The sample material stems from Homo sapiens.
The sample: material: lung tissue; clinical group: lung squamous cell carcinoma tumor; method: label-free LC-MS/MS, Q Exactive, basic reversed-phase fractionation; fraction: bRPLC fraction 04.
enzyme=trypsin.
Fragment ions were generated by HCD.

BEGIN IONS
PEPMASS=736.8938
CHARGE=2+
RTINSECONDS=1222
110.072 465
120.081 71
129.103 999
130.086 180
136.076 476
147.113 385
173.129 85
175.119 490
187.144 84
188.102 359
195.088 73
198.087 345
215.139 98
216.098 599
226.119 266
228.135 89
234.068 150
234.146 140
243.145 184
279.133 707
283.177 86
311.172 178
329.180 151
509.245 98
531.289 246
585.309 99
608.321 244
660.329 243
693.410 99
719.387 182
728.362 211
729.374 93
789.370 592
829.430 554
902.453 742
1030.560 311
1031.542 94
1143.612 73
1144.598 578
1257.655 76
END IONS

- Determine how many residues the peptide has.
  It has 12 residues.

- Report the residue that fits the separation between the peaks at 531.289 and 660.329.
  The gap equals 129.040 and corresponds to glutamate (E), which has a residue mass of 129.043.

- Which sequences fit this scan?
  NTINKLEELNER
P(correct): 0.90

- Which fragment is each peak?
  y1 (175.119), y4 (531.289), y5 (660.329), y6 (789.370), y7 (902.453), y8 (1030.560), y9 (1144.598), b2 (216.098), b3 (329.180), b10 2+ (585.309), b2-H2O (198.087), b3-H2O (311.172), a2 (188.102), p-NH3 2+ (728.362), internal TI-CO (187.144), internal TI (215.139), internal IN (228.135), internal NK (243.145)

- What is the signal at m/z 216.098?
  mz=216.098; ion=b2; description=the first 2 residues (NT), charge 1+